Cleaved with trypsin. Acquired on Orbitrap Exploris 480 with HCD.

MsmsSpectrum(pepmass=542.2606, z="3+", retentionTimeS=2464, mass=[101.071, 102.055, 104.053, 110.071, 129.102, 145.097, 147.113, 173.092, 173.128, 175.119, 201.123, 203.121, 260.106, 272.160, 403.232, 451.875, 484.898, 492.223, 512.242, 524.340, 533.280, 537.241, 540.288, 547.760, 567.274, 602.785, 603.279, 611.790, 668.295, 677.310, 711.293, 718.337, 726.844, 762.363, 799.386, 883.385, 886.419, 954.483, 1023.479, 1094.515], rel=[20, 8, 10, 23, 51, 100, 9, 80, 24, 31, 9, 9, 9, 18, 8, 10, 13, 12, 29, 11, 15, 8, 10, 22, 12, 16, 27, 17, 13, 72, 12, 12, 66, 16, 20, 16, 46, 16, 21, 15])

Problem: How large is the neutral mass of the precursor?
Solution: 1623.760 Da, obtained as 3 × (m/z − 1.00728).

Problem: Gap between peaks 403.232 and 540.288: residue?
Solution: The residue matching the gap of 137.056 is histidine (H), residue mass 137.059.

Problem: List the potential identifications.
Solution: TAVMQAHSAGMHLDR
Estimated probability: 99%

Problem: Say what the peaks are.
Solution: y1 175.12, y3 403.23, y4 540.29, y7 799.39, y8 886.42, y9 1023.48, y9^2 512.24, y10 1094.52, y10^2 547.76, y11^2 611.79, y12^2 677.31, y12^3 451.88, y13^2 726.84, y13^3 484.90, y14^2 762.36, b2 173.09, b3 272.16, y11-H2O^2 602.79, y11-NH3^2 603.28, y13-NH3^2 718.34, a2 145.10, internal MQ 260.11, imm(Q) 101.07, imm(M) 104.05, imm(H) 110.07